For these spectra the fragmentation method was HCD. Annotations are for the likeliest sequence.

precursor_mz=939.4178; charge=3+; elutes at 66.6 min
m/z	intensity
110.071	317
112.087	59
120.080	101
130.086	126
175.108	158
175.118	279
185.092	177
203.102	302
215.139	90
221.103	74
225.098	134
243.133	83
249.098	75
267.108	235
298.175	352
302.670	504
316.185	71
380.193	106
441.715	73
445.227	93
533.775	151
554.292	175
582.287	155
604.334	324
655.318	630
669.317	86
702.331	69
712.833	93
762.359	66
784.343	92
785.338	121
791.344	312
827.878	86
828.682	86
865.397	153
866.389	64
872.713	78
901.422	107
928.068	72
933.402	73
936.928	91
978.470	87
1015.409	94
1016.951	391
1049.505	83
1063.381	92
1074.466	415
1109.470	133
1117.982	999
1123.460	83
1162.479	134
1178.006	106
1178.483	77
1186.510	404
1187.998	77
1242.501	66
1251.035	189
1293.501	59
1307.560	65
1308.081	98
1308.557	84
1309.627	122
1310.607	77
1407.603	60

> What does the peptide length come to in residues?
Residue count: 23.

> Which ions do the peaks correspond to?
175.118 y(1) +R | 604.334 y(4) +IC[Carbamidomethyl]R | 302.670 y(4)++ | 441.715 y(6)++ +YD | 533.775 y(8)++ +AI | 1309.627 y(10) +NE | 655.318 y(10)++ | 712.833 y(11)++ +D | 762.359 y(12)++ +V | 827.878 y(13)++ +M | 901.422 y(14)++ +F | 936.928 y(15)++ +A | 1016.951 y(16)++ +C[Carbamidomethyl] | 1074.466 y(17)++ +D | 1117.982 y(18)++ +S | 1186.510 y(19)++ +H | 1251.035 y(20)++ +E | 203.102 b(2) +TT | 316.185 b(3) +L | 445.227 b(4) +E | 582.287 b(5) +H | 669.317 b(6) +S | 784.343 b(7) +D | 1015.409 b(9) +C[Carbamidomethyl]A | 1162.479 b(10) +F | 702.331 y(5)-NH3 | 865.397 y(6)-NH3 | 978.470 y(7)-NH3 | 1109.470 y(18)-NH3++ | 1178.006 y(19)-NH3++ | 185.092 b(2)-H2O | 298.175 b(3)-H2O | 175.108 a(2) | 554.292 a(5) | 215.139 TL internal | 225.098 HS internal | 243.133 LE internal | 249.098 EH-H2O internal | 267.108 EH internal | 380.193 LEH internal | 110.071 imm H | 112.087 imm R-NH3 | 120.080 imm F

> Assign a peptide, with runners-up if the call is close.
TTLEHSDC[Carbamidomethyl]AFMVDNEAIYDIC[Carbamidomethyl]RR
Estimated confidence: high

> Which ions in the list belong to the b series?
b2, b3, b4, b5, b6, b7, b9 and b10.